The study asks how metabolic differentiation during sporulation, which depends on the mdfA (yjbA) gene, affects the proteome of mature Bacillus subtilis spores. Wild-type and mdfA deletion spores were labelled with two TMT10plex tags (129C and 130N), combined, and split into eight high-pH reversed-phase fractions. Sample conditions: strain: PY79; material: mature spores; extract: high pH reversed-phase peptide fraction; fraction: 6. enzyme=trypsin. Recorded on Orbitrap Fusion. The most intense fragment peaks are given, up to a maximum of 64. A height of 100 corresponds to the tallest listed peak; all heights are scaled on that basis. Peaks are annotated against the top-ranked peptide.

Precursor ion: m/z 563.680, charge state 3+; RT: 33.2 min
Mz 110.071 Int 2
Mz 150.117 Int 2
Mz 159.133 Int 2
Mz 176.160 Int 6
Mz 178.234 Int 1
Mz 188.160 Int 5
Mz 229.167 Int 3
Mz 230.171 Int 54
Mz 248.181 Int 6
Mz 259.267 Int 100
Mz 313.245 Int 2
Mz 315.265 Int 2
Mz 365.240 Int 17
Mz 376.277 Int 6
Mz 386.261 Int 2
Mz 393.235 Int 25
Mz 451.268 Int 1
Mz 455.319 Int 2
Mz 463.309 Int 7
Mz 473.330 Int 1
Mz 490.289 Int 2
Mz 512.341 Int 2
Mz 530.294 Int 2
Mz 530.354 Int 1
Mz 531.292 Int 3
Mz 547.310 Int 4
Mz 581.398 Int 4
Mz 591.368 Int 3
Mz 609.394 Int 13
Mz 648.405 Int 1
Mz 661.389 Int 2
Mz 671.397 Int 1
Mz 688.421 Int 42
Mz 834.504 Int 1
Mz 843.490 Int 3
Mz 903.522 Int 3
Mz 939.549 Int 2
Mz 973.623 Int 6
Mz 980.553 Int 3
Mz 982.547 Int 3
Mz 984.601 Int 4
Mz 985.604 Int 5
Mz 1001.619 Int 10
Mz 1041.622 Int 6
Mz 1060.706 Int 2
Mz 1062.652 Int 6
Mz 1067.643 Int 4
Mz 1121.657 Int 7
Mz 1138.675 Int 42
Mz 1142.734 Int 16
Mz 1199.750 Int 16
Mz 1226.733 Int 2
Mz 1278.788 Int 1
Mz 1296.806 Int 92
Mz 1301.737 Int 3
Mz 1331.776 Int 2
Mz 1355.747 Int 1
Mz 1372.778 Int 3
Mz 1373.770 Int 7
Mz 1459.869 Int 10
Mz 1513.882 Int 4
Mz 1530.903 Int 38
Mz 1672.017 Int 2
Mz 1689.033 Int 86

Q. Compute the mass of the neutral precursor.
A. With 1.00728 as the proton mass, (m/z − 1.00728) × 3 = 1688.018 Da.

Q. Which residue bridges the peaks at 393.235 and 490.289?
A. The gap comes to 97.054. The residue that fits is proline (P), residue mass 97.053.

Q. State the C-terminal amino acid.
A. K, lysine.

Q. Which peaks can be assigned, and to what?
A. y1 at 376.277, y2 at 463.309, y3 at 591.368, y4 at 688.421, y6 at 1142.734, y7 at 1199.750, y8 at 1296.806, b1 at 393.235, b2 at 490.289, b3 at 547.310, b5 at 1001.619, b7 at 1226.733, y4-17 at 671.397, y8-18 at 1278.788, b5-17 at 984.601, a1 at 365.240, a5 at 973.623, precursor at 1689.033, int. GPK[TMT6plex] at 512.341, int. PGPK[TMT6plex] at 609.394, int. PGPK[TMT6plex]PQ at 834.504, whole tag at 230.171

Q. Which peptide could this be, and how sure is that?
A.
1. [TMT6plex]-YPGPK[TMT6plex]PQSK[TMT6plex]	high